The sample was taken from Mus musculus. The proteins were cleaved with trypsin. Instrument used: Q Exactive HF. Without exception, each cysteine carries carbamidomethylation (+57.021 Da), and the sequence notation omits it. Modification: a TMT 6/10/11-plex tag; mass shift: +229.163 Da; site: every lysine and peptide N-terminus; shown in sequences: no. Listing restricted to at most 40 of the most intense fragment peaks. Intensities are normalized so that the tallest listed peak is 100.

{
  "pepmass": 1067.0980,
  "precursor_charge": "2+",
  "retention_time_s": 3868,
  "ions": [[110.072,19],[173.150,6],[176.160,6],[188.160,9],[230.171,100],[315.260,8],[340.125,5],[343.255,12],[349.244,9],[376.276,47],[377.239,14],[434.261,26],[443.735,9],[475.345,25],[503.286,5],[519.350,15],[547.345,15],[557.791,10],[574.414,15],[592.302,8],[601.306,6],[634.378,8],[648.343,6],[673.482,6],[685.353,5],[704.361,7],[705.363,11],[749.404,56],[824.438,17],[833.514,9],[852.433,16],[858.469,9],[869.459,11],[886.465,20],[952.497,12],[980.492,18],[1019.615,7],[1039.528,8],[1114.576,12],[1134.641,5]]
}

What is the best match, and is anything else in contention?
FGISDHIDSVCVVVK
Confidence: secure

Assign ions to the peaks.
376.276 y1, 475.345 y2, 574.414 y3, 673.482 y4, 833.514 y5, 1019.615 y7, 1134.641 y8, 377.239 b1, 434.261 b2, 547.345 b3, 634.378 b4, 749.404 b5, 886.465 b6, 1114.576 b8, 557.791 b8(2+), 601.306 b9(2+), 592.302 b9-H2O(2+), 349.244 a1, 519.350 a3, 858.469 a6, 340.125 int(SDH), 110.072 immonium H, 230.171 intact tag